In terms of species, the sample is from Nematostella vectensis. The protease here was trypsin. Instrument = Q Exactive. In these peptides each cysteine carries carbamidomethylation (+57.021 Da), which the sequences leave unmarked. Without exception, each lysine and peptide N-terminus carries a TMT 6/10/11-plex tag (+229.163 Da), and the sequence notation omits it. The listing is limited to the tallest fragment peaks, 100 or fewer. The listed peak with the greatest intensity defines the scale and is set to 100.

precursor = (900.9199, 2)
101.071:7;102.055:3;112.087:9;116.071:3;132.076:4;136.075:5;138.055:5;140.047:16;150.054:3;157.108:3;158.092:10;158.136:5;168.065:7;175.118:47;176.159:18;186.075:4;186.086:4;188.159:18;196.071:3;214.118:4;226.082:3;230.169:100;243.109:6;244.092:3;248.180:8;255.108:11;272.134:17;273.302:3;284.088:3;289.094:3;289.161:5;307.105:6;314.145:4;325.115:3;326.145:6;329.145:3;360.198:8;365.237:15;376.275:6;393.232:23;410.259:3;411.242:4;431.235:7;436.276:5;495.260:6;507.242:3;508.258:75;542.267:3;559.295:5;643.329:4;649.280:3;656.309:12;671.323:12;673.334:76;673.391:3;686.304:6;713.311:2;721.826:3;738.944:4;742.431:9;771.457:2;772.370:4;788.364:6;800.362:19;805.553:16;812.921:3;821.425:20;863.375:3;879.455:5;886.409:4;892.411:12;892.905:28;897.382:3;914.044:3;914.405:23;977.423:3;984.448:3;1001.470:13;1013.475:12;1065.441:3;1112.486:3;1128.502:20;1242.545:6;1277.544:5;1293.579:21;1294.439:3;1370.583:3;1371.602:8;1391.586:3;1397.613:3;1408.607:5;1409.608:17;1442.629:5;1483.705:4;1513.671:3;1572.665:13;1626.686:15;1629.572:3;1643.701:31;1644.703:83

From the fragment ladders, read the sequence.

At charge 2+, a precursor m/z of 900.9199 gives a neutral mass of 1799.825 Da.

y ions in order from the C-terminus, measured from water plus a proton (19.018):
y1 175.118: +156.100 = R
y2 289.161: +114.043 = N
y3 360.198: +71.037 = A
y4 431.235: +71.037 = A
y5 559.295: +128.060 = Q
y6 673.334: +114.039 = N
y7 788.364: +115.030 = D
y9 1001.470: +213.106 = possibly G + R, or N + V (order not shown)
y11 1293.579: +292.109 = possibly E + Y (order not shown)
y12 1408.607: +115.028 = D
Remainder from the last y ion to MH+: 392.23 = Y with the terminal +229.16

Reading from the N-terminal end, the b series starts at a proton (1.007):
b1 393.232: +392.225 = Y with the terminal +229.16
b2 508.258: +115.026 = D
b3 671.323: +163.065 = Y
b4 800.362: +129.039 = E
b5 914.405: +114.043 = N
b6 1013.475: +99.070 = V
b7 1128.502: +115.027 = D
b8 1242.545: +114.043 = N

The matching sequence is YDYENVDNQAANR, which has a calculated mass of 1799.828 Da.

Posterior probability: 0.99
Peak annotations: 101.071 immonium Q, 102.055 immonium E, 112.087 immonium R-NH3, 136.075 immonium Y, 157.108 y1-H2O+, 158.092 y1-NH3+, 175.118 y1+, 186.086 internal AN, 214.118 internal NV, 226.082 internal EN-H2O, 230.169 tag ion, 243.109 internal NQ, 244.092 internal EN, 272.134 y2-NH3+, 289.161 y2+, 314.145 internal NQA, 329.145 internal NVD, 360.198 y3+, 365.237 a1+, 393.232 b1+, 431.235 y4+, 508.258 b2+, 542.267 y5-NH3+, 559.295 y5+, 643.329 a3+, 656.309 y6-NH3+, 671.323 b3+, 673.334 y6+, 772.370 a4+, 788.364 y7+, 800.362 b4+, 886.409 a5+, 892.411 precursor-NH3++, 897.382 b5-NH3+, 914.405 b5+, 984.448 y9-NH3+, 1001.470 y9+, 1013.475 b6+, 1128.502 b7+, 1242.545 b8+, 1293.579 y11+, 1391.586 y12-NH3+, 1408.607 y12+